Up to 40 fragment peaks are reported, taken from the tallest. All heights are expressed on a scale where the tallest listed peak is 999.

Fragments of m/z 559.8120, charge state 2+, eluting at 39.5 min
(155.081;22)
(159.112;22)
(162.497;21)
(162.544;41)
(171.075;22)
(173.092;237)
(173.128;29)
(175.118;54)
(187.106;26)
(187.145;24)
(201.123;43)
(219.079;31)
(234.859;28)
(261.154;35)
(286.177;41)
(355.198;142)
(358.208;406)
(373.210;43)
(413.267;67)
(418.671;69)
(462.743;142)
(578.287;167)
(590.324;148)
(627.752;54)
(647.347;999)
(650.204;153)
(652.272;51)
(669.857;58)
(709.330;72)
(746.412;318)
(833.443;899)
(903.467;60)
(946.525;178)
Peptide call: TAISESNLRK
Est. probability: 90%
PTMs: none; Theoretical neutral mass: 1117.6091 Da; Mass error: +0.3 ppm; Precursor neutral mass: 1117.609 Da; Order taken from the database: T1-A2, E5-K10
Explained peaks: y6 at 746.41, y7 at 833.44, y8 at 946.53, b2 at 173.09, b3 at 286.18, b4 at 373.21, b2-H2O at 155.08, b4-H2O at 355.20

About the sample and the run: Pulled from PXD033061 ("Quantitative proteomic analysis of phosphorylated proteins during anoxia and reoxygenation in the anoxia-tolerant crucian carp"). The sample under study is from Carassius carassius. Sample details: material: brain; extract: phosphopeptides (TiO2 enrichment). Peptides were produced with trypsin as the protease. Spectra from Q Exactive.